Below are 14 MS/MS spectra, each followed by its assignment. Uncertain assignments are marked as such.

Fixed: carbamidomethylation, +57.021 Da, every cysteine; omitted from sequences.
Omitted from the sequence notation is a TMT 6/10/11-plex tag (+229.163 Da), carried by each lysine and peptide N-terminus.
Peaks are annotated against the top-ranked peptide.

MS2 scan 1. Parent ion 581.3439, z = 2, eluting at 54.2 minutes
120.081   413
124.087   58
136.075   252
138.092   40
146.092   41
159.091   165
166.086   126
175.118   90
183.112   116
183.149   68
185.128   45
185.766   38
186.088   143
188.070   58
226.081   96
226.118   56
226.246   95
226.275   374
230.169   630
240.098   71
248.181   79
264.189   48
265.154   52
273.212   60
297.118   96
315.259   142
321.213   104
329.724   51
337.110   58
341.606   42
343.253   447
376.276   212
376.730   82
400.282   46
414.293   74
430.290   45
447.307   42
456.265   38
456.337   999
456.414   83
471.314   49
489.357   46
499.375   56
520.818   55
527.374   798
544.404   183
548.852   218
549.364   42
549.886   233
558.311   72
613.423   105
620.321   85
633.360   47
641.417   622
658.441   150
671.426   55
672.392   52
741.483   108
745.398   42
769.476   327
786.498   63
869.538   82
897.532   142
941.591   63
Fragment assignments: no assignments
Potential peptides: none found
Measured neutral mass: 1160.673 Da

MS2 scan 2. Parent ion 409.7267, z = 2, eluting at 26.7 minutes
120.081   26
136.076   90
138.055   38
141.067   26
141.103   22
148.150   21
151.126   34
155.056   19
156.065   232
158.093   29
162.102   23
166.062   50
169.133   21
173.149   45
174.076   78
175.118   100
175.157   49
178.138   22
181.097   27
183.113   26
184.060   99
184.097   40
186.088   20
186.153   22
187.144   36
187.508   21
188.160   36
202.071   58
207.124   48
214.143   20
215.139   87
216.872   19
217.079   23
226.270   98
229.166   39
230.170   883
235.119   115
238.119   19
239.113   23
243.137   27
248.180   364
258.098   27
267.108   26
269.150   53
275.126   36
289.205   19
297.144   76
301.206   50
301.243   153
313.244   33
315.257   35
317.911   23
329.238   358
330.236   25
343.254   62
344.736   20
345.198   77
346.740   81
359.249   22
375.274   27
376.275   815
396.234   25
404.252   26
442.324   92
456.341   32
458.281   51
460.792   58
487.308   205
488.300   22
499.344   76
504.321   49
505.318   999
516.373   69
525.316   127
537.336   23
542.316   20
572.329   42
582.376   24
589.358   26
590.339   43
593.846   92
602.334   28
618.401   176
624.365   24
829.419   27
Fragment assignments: no assignments
Potential peptides: unknown
Measured neutral mass: 817.439 Da

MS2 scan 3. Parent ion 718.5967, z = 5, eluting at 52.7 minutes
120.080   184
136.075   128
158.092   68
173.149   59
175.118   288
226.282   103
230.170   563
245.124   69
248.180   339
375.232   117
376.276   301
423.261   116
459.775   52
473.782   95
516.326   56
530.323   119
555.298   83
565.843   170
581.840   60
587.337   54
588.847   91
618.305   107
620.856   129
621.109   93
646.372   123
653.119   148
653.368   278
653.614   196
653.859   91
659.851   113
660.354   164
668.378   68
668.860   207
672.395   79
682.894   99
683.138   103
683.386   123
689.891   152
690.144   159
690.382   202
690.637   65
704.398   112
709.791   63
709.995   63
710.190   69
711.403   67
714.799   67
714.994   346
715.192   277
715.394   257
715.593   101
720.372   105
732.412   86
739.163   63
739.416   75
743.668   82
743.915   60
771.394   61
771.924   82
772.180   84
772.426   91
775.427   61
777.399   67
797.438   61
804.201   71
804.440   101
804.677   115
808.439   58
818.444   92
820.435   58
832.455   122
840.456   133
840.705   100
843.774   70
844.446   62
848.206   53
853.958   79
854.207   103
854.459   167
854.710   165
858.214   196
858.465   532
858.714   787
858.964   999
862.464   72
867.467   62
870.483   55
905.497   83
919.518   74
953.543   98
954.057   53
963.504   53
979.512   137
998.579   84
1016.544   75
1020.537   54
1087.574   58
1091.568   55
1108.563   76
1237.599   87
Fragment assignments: no assignments
Potential peptides: not identified
Measured neutral mass: 3587.947 Da

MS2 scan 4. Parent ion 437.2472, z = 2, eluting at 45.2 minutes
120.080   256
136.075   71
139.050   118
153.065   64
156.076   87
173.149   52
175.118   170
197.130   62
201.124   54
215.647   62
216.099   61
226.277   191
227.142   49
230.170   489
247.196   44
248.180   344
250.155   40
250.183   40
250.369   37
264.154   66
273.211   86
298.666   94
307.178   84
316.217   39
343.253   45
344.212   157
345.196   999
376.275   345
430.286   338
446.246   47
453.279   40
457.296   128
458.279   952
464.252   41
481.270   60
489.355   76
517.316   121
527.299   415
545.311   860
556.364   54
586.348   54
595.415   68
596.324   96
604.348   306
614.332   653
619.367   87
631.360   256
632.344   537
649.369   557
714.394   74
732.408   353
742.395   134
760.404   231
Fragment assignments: no assignments
Potential peptides: unidentified
Measured neutral mass: 872.480 Da

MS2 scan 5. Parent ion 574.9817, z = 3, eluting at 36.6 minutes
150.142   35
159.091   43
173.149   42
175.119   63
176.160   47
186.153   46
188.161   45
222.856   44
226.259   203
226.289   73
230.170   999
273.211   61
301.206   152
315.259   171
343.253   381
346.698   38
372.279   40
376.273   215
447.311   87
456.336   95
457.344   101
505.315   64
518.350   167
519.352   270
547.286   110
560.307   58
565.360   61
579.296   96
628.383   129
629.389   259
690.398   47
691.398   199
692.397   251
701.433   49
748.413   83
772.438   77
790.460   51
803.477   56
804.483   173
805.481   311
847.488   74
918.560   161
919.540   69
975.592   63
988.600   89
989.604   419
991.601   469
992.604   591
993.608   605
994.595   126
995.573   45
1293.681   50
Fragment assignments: no assignments
Potential peptides: unassigned
Measured neutral mass: 1721.923 Da

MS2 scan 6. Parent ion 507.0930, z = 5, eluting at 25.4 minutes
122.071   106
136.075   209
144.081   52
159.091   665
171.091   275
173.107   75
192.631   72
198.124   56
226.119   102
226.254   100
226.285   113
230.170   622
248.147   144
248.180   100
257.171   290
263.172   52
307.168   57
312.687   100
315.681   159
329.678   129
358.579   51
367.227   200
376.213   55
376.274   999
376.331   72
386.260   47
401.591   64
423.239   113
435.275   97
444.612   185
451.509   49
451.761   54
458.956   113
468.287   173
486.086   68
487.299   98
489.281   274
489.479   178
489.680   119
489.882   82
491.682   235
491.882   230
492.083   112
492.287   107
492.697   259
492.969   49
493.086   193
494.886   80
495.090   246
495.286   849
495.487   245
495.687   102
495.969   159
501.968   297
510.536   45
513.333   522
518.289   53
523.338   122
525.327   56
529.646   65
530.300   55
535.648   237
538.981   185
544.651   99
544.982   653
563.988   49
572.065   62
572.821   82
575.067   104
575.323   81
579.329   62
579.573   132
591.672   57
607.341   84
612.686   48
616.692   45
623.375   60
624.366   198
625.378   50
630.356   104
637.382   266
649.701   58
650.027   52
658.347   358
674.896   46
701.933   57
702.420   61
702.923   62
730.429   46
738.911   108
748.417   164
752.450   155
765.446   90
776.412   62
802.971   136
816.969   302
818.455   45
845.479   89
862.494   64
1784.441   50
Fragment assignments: no assignments
Potential peptides: not identified
Measured neutral mass: 2530.429 Da

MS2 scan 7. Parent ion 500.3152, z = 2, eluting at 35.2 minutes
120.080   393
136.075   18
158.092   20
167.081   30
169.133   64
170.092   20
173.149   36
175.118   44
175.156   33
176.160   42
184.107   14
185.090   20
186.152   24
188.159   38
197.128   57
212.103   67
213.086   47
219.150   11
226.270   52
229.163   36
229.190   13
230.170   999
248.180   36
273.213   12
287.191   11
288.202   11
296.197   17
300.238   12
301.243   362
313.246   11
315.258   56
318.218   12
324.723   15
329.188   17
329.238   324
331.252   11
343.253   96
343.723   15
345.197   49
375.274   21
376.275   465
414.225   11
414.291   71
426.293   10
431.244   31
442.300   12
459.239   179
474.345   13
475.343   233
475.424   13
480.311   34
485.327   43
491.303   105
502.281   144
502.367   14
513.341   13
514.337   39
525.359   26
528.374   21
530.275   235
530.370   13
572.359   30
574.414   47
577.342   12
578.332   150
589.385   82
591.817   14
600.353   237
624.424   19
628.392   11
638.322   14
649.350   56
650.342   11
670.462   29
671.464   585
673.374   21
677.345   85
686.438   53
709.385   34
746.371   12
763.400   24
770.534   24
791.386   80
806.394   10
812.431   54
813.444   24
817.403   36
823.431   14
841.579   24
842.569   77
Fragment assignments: no assignments
Potential peptides: none found
Measured neutral mass: 998.616 Da

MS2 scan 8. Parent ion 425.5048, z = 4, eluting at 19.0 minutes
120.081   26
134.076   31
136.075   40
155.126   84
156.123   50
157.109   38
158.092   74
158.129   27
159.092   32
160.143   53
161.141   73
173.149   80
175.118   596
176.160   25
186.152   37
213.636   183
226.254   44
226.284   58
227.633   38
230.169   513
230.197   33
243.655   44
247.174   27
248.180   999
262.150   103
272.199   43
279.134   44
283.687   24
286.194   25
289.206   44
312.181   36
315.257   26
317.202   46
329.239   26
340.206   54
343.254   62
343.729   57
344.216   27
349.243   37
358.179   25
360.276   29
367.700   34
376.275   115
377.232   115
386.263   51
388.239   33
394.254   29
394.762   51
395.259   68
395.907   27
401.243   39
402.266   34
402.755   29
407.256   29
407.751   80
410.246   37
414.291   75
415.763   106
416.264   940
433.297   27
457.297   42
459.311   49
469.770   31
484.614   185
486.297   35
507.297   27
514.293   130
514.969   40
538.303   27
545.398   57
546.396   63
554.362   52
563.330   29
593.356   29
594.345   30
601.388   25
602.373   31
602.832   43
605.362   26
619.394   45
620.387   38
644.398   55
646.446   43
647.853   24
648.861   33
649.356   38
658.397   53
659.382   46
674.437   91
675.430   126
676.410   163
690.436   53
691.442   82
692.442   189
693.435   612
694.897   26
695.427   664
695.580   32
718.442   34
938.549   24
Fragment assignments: no assignments
Potential peptides: no confident match
Measured neutral mass: 1697.990 Da

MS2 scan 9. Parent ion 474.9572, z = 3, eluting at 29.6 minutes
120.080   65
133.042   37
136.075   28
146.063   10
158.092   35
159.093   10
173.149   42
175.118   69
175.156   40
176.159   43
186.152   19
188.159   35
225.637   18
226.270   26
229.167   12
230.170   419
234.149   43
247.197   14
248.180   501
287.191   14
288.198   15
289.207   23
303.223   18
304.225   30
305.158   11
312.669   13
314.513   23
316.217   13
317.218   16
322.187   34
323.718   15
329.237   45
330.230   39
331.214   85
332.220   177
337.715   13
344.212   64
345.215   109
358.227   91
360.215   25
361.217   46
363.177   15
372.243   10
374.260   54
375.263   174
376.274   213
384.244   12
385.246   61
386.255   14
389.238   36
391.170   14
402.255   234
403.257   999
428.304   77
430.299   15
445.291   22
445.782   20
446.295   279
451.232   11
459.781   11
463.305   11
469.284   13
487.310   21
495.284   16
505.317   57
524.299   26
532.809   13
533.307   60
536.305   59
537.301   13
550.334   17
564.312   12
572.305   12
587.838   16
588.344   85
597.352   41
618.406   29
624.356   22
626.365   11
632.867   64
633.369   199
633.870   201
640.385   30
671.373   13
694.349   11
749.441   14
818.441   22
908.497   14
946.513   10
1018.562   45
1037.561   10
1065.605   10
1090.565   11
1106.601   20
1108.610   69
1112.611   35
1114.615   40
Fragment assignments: no assignments
Potential peptides: unknown
Measured neutral mass: 1421.850 Da

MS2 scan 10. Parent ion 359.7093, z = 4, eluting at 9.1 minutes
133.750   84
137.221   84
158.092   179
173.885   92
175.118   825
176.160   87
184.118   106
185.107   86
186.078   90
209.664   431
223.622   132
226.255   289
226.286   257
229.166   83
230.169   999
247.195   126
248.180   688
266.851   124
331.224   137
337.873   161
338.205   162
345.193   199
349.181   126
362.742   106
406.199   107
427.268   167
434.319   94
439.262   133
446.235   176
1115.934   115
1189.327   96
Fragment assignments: {"intact tag": 230.17, "y1": 175.12, "y1-NH3": 158.09, "y4": 446.24, "b3++": 427.27, "y4++": 223.62, "y3": 349.18, "b1++": 184.12, "b2++": 362.74}
Potential peptides: {"HKEHPSSR": "probable"}
Modifications: only the fixed ones | Elemental formula: C56[13C]8H104N18[15N]2O17 | Precursor mass error: -1.1 ppm | Measured neutral mass: 1434.808 Da

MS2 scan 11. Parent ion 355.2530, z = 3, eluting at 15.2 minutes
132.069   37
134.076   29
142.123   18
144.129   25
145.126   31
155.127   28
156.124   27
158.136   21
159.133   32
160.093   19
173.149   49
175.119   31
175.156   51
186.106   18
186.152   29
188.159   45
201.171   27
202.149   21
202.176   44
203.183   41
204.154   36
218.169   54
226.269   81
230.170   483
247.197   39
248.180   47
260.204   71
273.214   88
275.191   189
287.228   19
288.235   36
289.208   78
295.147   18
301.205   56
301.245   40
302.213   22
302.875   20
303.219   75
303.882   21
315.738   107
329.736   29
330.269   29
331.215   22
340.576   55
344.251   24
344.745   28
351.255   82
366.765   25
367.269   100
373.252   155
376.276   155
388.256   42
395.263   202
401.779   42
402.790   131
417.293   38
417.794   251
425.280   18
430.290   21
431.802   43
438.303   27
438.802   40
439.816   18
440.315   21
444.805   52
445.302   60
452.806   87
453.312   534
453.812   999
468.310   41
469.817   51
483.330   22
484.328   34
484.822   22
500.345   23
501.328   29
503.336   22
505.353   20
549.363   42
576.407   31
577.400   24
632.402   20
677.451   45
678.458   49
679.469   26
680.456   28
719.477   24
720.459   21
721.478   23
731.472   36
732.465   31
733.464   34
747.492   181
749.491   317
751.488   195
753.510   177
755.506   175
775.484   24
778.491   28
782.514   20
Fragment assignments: no assignments
Potential peptides: unknown
Measured neutral mass: 1062.737 Da

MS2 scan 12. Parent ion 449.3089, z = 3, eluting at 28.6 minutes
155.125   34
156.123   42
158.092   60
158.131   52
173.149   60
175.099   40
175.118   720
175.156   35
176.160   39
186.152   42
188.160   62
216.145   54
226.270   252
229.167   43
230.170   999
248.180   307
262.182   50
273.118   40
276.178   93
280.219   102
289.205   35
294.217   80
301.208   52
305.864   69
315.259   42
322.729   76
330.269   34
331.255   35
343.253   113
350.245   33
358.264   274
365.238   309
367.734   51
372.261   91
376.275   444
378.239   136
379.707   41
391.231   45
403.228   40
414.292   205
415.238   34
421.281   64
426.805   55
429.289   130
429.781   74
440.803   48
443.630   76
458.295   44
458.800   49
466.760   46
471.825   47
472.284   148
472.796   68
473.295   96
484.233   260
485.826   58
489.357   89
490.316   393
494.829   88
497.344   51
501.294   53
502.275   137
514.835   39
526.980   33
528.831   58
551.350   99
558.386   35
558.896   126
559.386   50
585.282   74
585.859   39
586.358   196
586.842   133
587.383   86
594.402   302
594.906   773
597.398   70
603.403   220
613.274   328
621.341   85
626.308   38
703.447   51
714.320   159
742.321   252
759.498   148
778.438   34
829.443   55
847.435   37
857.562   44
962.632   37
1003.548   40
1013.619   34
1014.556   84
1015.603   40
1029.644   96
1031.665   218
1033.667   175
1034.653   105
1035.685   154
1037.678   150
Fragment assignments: no assignments
Potential peptides: no peptide assigned
Measured neutral mass: 1344.905 Da

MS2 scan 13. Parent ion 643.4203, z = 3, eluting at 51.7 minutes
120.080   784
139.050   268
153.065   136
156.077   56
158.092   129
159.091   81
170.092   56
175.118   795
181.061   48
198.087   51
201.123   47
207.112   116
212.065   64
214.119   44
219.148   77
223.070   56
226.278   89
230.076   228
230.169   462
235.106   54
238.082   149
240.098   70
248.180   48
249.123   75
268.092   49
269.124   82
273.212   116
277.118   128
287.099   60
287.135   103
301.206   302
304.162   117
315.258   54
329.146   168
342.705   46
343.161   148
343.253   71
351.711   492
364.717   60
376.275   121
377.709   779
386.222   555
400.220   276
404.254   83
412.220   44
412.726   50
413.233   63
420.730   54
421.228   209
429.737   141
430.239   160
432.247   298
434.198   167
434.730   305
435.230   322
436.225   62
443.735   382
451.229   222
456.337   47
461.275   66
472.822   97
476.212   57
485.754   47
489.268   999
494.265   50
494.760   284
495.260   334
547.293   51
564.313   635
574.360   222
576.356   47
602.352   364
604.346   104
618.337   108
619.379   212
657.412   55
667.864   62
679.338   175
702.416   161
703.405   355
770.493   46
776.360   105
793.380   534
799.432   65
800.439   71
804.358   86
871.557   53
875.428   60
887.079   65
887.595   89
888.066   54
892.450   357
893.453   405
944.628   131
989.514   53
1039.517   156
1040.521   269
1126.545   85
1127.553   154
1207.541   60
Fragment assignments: {"intact tag": 230.17, "y4": 944.63, "y1": 376.28, "y4++": 472.82, "b1": 343.25, "b4": 657.41, "a1": 315.26, "b6": 871.56, "b2": 456.34, "b5": 770.49}
Potential peptides: {"ILNSLTLPNKK": "uncertain"}
Measured neutral mass: 1927.239 Da

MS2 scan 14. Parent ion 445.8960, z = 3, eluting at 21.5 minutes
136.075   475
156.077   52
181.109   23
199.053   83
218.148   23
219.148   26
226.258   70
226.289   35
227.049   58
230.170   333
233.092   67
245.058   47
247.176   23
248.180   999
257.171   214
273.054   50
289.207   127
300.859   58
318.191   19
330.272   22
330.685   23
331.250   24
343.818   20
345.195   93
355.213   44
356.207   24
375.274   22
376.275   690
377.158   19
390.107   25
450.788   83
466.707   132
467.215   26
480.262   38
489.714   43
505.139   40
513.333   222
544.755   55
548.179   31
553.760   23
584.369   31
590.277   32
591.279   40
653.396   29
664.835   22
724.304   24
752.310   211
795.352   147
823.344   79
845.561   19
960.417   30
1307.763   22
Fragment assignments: no assignments
Potential peptides: no confident match
Measured neutral mass: 1334.666 Da

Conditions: organism=Homo sapiens. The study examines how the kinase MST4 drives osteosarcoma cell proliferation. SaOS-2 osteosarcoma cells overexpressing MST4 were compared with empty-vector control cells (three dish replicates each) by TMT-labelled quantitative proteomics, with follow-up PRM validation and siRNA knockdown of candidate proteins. Sample details: strain: SaOS-2; material: osteosarcoma cells; tmt mix: MST4 overexpression and empty vector control, three replicates each. The protein sample was treated with trypsin for digestion. For these measurements the instrument was Orbitrap Fusion and fragmentation was done by HCD.